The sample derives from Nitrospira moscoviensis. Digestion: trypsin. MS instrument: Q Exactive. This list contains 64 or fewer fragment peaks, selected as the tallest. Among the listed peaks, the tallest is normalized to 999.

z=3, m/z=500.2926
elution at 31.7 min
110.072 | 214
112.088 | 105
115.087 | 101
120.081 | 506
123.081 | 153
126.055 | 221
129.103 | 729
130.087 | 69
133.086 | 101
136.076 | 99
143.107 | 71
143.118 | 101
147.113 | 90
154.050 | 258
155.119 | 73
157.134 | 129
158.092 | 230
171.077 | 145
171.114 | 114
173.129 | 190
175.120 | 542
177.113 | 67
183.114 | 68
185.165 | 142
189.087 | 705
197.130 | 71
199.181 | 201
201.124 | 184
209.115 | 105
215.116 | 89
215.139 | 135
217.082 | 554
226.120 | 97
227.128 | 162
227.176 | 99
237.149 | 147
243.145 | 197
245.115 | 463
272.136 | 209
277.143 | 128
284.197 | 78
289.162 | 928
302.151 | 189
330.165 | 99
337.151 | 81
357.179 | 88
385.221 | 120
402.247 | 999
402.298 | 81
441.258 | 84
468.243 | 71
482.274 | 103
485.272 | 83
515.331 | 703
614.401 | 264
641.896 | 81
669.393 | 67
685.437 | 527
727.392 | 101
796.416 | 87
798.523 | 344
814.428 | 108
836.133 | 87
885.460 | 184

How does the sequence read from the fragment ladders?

The precursor at m/z 500.2926, charge 3+, has a neutral mass of 1497.856 Da.

Stepping through the y ions from the C-terminus, beginning from water plus a proton (19.018):
y1 175.120: +156.102 = R
y(n) 289.162: +114.042 = a mass that would fit N, or G + G
y(n) 402.247: +113.085 = L/I
y(n) 515.331: +113.084 = L/I
y(n) 614.401: +99.070 = V
y(n) 685.437: +71.036 = A
y(n) 798.523: +113.086 = L/I
Last y -> MH+ (whole peptide): 700.34 = an unresolved gap

The b-ion series, read from the N-terminus, with a start of 1.007 (one proton):
b2 217.082: +216.075 = a gap, perhaps C + L/I, or D + T, or E + S
b3 330.165: +113.083 = L/I
b(n) 814.428: +484.263 = an unresolved gap
b(n) 885.460: +71.032 = A

Between the cleavages of b 330.165 and y 798.523, by the precursor mass: 371.18 = an unresolved gap

What the steps support is (216.075 Da)L(371.18 Da)LAVLL(114.042 Da)R; they leave the rest open. L is written for L/I.

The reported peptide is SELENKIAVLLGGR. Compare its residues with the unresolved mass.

The gap of 216.075 is SE, calculated 216.075.
The gap of 371.18 is ENK, calculated 371.180.
The gap of 114.042 is GG, calculated 114.043.
Peptide mass: 1497.851 Da (calculated).

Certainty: firm, 99%
Labelled peaks: y(1) +R at 175.120; y(3) +GG at 289.162; y(4) +L at 402.247; y(5) +L at 515.331; y(6) +V at 614.401; y(7) +A at 685.437; y(8) +I at 798.523; y(12)^2 at 641.896; b(2) +SE at 217.082; b(3) +L at 330.165; b(7) at 814.428; b(8) +A at 885.460; y(1)-NH3 at 158.092; y(2)-NH3 at 215.116; y(3)-NH3 at 272.136; y(4)-NH3 at 385.221; b(7)-H2O at 796.416; a(2) at 189.087; int AV-CO at 143.118; int AV at 171.114; int LL-CO at 199.181; int LL at 227.176; int NK at 243.145; int IAV at 284.197; int LEN at 357.179; int LENK at 485.272; imm(R-NH3) at 112.088